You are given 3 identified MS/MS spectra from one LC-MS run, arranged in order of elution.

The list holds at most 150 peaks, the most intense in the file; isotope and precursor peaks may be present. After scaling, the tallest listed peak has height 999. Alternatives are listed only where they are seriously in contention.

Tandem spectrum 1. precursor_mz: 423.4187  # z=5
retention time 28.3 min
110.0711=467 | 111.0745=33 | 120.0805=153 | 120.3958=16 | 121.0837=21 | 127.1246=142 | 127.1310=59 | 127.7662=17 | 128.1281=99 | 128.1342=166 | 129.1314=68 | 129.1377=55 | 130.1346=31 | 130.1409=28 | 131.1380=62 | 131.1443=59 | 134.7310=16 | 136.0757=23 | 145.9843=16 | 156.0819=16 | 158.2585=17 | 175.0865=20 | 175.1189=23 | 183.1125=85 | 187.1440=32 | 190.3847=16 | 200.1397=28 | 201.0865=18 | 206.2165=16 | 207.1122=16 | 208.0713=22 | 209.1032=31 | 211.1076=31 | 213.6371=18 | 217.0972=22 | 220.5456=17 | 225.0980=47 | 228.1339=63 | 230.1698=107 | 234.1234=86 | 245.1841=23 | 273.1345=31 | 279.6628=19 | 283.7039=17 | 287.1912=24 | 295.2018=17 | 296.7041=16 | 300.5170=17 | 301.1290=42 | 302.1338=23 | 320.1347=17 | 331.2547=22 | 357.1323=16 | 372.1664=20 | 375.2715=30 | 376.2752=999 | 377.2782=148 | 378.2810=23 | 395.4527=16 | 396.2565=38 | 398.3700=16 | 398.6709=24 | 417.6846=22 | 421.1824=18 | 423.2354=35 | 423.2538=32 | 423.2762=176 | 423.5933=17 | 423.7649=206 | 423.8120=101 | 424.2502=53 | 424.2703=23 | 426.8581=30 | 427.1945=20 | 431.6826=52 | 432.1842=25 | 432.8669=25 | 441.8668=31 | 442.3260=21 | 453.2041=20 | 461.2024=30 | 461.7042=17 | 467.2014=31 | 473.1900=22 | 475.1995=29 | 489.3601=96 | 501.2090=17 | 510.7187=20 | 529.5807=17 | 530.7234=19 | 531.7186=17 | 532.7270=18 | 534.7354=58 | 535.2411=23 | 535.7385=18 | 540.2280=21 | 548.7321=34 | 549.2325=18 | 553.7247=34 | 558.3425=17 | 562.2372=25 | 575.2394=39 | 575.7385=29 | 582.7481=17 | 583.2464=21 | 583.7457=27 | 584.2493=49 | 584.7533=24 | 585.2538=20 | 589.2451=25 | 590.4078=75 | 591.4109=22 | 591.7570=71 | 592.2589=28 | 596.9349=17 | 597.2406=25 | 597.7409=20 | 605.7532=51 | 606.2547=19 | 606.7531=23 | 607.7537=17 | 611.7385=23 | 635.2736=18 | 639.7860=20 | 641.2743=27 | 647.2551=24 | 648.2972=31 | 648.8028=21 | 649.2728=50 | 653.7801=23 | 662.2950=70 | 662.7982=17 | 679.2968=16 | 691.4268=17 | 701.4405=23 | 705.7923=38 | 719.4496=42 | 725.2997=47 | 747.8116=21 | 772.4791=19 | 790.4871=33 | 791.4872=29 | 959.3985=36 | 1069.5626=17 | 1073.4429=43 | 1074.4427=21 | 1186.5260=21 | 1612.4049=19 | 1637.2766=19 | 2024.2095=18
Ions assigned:
- immonium H, 110.0711
- immonium H iso1, 111.0745
- immonium F, 120.0805
- immonium F iso1, 121.0837
- tag reporter, 127.1246
- tag reporter, 127.1310
- tag reporter, 128.1281
- tag reporter, 128.1342
- tag reporter, 129.1314
- tag reporter, 129.1377
- tag reporter, 130.1346
- tag reporter, 130.1409
- tag reporter, 131.1380
- tag reporter, 131.1443
- immonium Y, 136.0757
- a2, 200.1397
- internal AE, 201.0865
- internal HA, 209.1032
- b2-NH3, 211.1076
- internal SH, 225.0980
- b2, 228.1339
- tag ion, 230.1698
- y2 2+, 245.1841
- internal YH-CO, 273.1345
- y3-NH3 2+, 287.1912
- internal YH, 301.1290
- internal AET, 302.1338
- internal FSH, 372.1664
- y1, 376.2752
- y1 iso1, 377.2782
- y1 iso2, 378.2810
- b11 3+, 441.8668
- y2, 489.3601
- internal EYHA, 501.2090
- y3, 590.4078
- y3 iso1, 591.4109
- b11-NH3 2+, 653.7801
- b11 2+, 662.2950
- b11 2+ iso1, 662.7982
- y4-H2O, 701.4405
- y4, 719.4496
- y5-H2O, 772.4791
- y5, 790.4871
- y5 iso1, 791.4872
- b10, 1186.5260
Putative IDs: {"LNFSHGTHEYHAETIK(tmt)": 0.90}
Elemental formula: C92[13C]4H142N25[15N]O28 | Monoisotopic mass: 2112.0591 Da | Protein: Pyruvate kinase PKM (Pkm, P52480) | Measured neutral mass: 2112.057 Da | Order not shown by the fragments: L1-N2, F3-Y10

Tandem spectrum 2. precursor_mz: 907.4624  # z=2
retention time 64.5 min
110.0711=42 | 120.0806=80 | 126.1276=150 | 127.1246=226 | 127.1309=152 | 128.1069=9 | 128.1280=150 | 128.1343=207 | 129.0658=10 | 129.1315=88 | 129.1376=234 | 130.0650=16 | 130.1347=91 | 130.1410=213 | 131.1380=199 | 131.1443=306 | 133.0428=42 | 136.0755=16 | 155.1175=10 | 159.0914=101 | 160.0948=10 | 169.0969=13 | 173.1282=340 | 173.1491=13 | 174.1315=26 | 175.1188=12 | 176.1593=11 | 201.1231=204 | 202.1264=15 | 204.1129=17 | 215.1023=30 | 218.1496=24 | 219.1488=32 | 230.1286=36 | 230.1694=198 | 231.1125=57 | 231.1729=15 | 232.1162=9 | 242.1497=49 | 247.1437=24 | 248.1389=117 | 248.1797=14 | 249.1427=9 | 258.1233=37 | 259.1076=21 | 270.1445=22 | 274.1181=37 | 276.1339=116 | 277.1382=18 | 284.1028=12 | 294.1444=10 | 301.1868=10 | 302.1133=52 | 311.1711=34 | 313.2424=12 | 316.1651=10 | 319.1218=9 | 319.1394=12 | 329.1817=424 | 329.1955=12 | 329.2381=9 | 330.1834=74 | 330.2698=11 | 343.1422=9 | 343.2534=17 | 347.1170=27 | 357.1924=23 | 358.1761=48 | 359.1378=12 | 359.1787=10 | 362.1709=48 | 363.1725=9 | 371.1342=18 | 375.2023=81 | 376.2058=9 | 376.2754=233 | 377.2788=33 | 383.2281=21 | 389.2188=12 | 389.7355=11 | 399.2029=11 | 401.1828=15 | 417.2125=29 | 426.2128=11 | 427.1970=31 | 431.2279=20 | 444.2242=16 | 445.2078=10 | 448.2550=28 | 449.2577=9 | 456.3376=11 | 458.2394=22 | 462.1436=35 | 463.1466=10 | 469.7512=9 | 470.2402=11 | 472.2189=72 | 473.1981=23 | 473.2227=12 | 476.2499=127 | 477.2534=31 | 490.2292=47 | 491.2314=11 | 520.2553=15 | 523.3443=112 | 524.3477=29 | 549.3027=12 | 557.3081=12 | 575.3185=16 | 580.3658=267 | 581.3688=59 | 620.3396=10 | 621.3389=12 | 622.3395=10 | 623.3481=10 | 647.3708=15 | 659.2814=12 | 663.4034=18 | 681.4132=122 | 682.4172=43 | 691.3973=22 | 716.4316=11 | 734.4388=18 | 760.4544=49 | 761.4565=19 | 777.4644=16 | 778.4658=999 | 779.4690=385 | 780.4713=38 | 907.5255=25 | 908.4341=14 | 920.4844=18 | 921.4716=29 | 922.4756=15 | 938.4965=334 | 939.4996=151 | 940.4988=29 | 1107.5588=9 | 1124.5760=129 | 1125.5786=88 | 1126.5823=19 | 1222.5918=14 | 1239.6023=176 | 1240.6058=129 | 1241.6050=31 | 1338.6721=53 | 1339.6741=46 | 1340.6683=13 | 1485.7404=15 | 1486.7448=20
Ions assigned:
- immonium F, 120.0806
- tag reporter, 126.1276
- tag reporter, 127.1246
- tag reporter, 127.1309
- tag reporter, 128.1280
- tag reporter, 128.1343
- tag reporter, 129.1315
- tag reporter, 129.1376
- tag reporter, 130.1347
- tag reporter, 130.1410
- tag reporter, 131.1380
- tag reporter, 131.1443
- immonium C(cam), 133.0428
- immonium W, 159.0914
- immonium W iso1, 160.0948
- a2, 173.1282
- a2 iso1, 174.1315
- b2, 201.1231
- b2 iso1, 202.1264
- internal VD, 215.1023
- internal FV-CO, 219.1488
- tag ion, 230.1694
- tag ion iso1, 231.1729
- internal IQ, 242.1497
- internal FV, 247.1437
- internal QF-CO, 248.1389
- internal QF-CO iso1, 249.1427
- internal DW-CO, 274.1181
- internal QF, 276.1339
- internal QF iso1, 277.1382
- a3, 301.1868
- internal DW, 302.1133
- b3-H2O, 311.1711
- internal WC(cam)-CO, 319.1218
- b3, 329.1817
- b3 iso1, 330.1834
- internal WC(cam), 347.1170
- internal C(cam)PT, 359.1378
- internal FVD, 362.1709
- internal FVD iso1, 363.1725
- internal QFV, 375.2023
- internal QFV iso1, 376.2058
- y1, 376.2754
- y1 iso1, 377.2788
- internal IQF, 389.2188
- internal VDW, 401.1828
- a4, 448.2550
- a4 iso1, 449.2577
- b4-H2O, 458.2394
- internal DWC(cam), 462.1436
- internal DWC(cam) iso1, 463.1466
- y6 2+, 469.7512
- b4, 476.2499
- b4 iso1, 477.2534
- internal QFVD, 490.2292
- internal QFVD iso1, 491.2314
- y2, 523.3443
- y2 iso1, 524.3477
- b5-H2O, 557.3081
- b5, 575.3185
- y3, 580.3658
- y3 iso1, 581.3688
- y4-H2O, 663.4034
- y4, 681.4132
- y4 iso1, 682.4172
- y5-H2O, 760.4544
- y5-H2O iso1, 761.4565
- y5, 778.4658
- y5 iso1, 779.4690
- y5 iso2, 780.4713
- y6-H2O, 920.4844
- y6-NH3, 921.4716
- y6-NH3 iso1, 922.4756
- y6, 938.4965
- y6 iso1, 939.4996
- y6 iso2, 940.4988
- y7-NH3, 1107.5588
- y7, 1124.5760
- y7 iso1, 1125.5786
- y7 iso2, 1126.5823
- y8, 1239.6023
- y8 iso1, 1240.6058
- y8 iso2, 1241.6050
- y9, 1338.6721
- y9 iso1, 1339.6741
- y9 iso2, 1340.6683
- y10, 1485.7404
- y10 iso1, 1486.7448
Putative IDs: {"SIQFVDWC(cam)PTGFK(tmt)": 0.99}
Elemental formula: C82[13C]4H125N18[15N]O22S | Monoisotopic mass: 1812.9072 Da | Measured neutral mass: 1812.910 Da | Order not shown by the fragments: S1-I2

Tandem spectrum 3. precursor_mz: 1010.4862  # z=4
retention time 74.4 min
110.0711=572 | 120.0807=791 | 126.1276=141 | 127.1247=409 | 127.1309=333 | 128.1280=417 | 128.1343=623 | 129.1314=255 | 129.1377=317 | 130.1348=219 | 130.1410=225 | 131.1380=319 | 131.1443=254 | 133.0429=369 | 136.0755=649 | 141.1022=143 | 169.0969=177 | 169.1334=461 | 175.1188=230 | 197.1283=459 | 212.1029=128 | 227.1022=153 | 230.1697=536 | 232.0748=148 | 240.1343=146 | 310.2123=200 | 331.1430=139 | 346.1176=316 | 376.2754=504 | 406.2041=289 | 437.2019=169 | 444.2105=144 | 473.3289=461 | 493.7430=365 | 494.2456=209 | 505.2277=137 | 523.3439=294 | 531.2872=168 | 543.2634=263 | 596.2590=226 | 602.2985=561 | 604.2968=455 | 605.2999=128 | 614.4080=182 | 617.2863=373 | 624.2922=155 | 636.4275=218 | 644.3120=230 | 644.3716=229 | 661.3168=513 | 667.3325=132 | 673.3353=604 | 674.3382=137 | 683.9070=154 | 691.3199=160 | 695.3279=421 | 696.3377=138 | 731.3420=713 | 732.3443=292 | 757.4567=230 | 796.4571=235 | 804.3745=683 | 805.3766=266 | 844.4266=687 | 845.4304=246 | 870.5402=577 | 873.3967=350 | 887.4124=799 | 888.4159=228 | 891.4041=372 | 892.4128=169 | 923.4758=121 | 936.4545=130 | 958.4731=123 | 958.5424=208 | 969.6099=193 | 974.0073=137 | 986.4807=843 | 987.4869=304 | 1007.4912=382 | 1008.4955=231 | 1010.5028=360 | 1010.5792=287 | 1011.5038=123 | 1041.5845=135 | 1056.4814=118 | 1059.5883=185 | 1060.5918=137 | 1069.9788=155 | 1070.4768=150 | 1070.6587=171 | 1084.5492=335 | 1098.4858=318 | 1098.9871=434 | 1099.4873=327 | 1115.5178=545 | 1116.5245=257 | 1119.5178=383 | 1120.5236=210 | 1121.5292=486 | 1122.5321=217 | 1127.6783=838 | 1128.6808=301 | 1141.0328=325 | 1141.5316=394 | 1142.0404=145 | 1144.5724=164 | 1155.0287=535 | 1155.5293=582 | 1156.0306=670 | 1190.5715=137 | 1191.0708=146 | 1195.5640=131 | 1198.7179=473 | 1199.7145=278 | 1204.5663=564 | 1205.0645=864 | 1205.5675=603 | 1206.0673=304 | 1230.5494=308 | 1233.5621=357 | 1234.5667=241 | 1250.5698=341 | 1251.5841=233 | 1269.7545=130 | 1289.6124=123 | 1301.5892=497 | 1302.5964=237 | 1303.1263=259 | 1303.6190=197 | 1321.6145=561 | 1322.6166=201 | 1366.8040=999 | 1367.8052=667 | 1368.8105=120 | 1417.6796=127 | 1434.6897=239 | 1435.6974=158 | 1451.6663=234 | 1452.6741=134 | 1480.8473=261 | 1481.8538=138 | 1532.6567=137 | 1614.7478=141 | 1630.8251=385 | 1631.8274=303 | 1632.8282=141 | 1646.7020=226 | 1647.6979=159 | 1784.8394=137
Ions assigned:
- immonium H, 110.0711
- immonium F, 120.0807
- tag reporter, 126.1276
- tag reporter, 127.1247
- tag reporter, 127.1309
- tag reporter, 128.1280
- tag reporter, 128.1343
- tag reporter, 129.1314
- tag reporter, 129.1377
- tag reporter, 130.1348
- tag reporter, 130.1410
- tag reporter, 131.1380
- tag reporter, 131.1443
- immonium C(cam), 133.0429
- immonium Y, 136.0755
- internal VP-CO, 169.1334
- y1, 175.1188
- internal VP, 197.1283
- tag ion, 230.1697
- internal LVP, 310.2123
- internal C(cam)GL, 331.1430
- y4, 406.2041
- y5, 543.2634
- b4, 602.2985
- y6, 644.3120
- y12 2+, 661.3168
- b5, 673.3353
- b5 iso1, 674.3382
- y7, 731.3420
- y7 iso1, 732.3443
- b6, 804.3745
- b6 iso1, 805.3766
- y8, 844.4266
- y8 iso1, 845.4304
- b7-H2O, 873.3967
- b7, 891.4041
- b7 iso1, 892.4128
- b8-H2O, 986.4807
- b8-H2O iso1, 987.4869
- y9, 1007.4912
- y9 iso1, 1008.4955
- b19 2+, 1069.9788
- b19 2+ iso1, 1070.4768
- b20 2+, 1098.4858
- b20 2+ iso1, 1098.9871
- b20 2+ iso2, 1099.4873
- b9, 1119.5178
- b9 iso1, 1120.5236
- y10, 1121.5292
- y10 iso1, 1122.5321
- b21 2+, 1155.0287
- b21 2+ iso1, 1155.5293
- b21 2+ iso2, 1156.0306
- b22-H2O 2+, 1195.5640
- b22 2+, 1204.5663
- b22 2+ iso1, 1205.0645
- a11, 1205.5675
- b11, 1233.5621
- b11 iso1, 1234.5667
- y11, 1250.5698
- y11 iso1, 1251.5841
- y12, 1321.6145
- y12 iso1, 1322.6166
- y13-NH3, 1417.6796
- y13, 1434.6897
- y13 iso1, 1435.6974
- b13, 1451.6663
- b13 iso1, 1452.6741
- y15, 1630.8251
- y15 iso1, 1631.8274
- y15 iso2, 1632.8282
- b16, 1784.8394
Putative IDs: {"(tmt)-GEADAMSLDGGFAYVAGHC(cam)GLVPVLAENYLSTHSSGR selected as M+1": 0.99}
Elemental formula: C172[13C]4H270N47[15N]O57S2 | Monoisotopic mass: 4036.9250 Da | Protein: Inhibitor of carbonic anhydrase (Inhca, Q9DBD0) | Measured neutral mass: 4037.916 Da (M+1 peak) | Order not shown by the fragments: G1-D4, L8-D9, F12-A13, Y14-A16, G17-C19, P23-V24, S34-G36

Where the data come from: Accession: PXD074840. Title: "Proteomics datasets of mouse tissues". Derived from Mus musculus. Tissue-resolved proteome and N-glycoproteome atlas of adult male and female C57BL/6N mice across many tissues. Each tissue was analysed as a TMT 11-plex set of five males and five females plus a pooled reference. Sample conditions: strain: C57BL/6N; sex: male and female mixed in TMT set. Digestion protease: trypsin. Fragmentation was carried out by HCD, with Orbitrap Exploris 240 as the instrument.